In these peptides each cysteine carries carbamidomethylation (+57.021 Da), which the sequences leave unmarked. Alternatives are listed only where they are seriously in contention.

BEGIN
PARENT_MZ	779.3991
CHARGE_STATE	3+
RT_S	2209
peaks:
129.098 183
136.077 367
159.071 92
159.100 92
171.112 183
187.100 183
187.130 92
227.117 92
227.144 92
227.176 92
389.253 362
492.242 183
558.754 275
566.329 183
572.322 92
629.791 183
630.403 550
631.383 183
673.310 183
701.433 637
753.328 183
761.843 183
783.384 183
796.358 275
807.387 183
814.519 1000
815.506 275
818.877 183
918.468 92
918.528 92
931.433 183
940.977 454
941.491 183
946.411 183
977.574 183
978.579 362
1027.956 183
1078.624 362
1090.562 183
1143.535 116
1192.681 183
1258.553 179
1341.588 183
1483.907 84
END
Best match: TPYSHPQFWNTYLAQLLTR
Confidence in the match: 0.90
PTMs: none | Monoisotopic mass: 2335.1750 Da | Precursor error: +0.2 ppm | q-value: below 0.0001 | Neutral mass: 2335.175 Da | Order not fixed by the main ion series: T1-W9, Q15-L16, L17-R19
Matched peaks:
ion	m/z
y7	814.519
y6	701.433
y5	630.403
immonium Y	136.077
y3	389.253
y9	1078.624
a2	171.112
b10++	629.791
int. PQFWN	673.310
b12-NH3++	753.328
b12++	761.843
y8	977.574
y10	1192.681
b11-H2O	1341.588
b10	1258.553
int. LL	227.176

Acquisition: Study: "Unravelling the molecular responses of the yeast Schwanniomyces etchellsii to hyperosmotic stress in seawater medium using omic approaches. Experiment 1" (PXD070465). Experimental condition: organism: Schwanniomyces etchellsii; strain: CECT 11406; material: yeast cells. The digestion used trypsin. Instrument of acquisition: TripleTOF 6600+.